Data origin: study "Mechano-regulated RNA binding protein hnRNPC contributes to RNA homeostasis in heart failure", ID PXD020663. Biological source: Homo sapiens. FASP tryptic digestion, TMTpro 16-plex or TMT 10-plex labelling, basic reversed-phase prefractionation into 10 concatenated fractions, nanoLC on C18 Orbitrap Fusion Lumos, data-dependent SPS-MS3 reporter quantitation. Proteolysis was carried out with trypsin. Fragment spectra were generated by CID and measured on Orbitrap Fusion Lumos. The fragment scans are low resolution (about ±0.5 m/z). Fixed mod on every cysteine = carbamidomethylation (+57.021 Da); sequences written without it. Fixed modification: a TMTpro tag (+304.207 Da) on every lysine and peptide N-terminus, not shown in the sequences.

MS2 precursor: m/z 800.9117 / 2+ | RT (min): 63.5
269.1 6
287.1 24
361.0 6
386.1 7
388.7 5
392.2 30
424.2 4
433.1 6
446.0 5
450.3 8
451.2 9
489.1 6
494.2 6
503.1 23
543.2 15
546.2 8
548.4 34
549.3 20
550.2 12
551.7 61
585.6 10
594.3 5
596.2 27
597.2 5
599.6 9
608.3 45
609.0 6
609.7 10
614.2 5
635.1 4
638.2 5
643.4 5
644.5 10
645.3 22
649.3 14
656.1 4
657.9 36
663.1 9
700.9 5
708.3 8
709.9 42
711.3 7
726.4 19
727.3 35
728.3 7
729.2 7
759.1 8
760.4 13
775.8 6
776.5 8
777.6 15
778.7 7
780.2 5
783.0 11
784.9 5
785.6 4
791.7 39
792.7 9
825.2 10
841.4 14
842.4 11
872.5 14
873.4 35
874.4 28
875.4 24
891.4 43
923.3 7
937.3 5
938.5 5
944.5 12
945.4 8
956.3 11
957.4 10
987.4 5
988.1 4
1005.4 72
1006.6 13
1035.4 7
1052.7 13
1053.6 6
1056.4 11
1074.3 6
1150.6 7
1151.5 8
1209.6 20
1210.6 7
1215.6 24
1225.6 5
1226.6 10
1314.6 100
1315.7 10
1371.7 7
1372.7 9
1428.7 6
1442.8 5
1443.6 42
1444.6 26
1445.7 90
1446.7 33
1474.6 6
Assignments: 287.1 [y2 +MH], 386.1 [y3 +V], 596.2 [y5 +PL], 956.3 [y8 +MDN], 1209.6 [y11 +PGV], 392.2 [b1 +S], 489.1 [b2 +P], 546.2 [b3 +G], 645.3 [b4 +V], 891.4 [b6 +MD], 1005.4 [b7 +N], 1215.6 [b9 +PL], 1314.6 [b10 +V], 1445.7 [b11 +M], 269.1 [y2-H2O], 873.4 [b6-H2O], 987.4 [b7-H2O], 1428.7 [b11-NH3], 791.7 [p-H2O(2+)], 597.2 [y5 13C], 1210.6 [y11 13C], 1315.7 [b10 13C], 1446.7 [b11 13C]
Proposed peptide: SPGVMDNPLVMH, confident
Mods: only the fixed ones
Error: +0.9 ppm
Intensity explained: 40%
Cleavages seen: 9 of 11
Source protein: Myosin-7 (MYH7, P12883)
Location: 680-691
Taxon: Homo sapiens
Precursor neutral mass: 1599.809 Da
Order taken from the database: M5-D6, P8-L9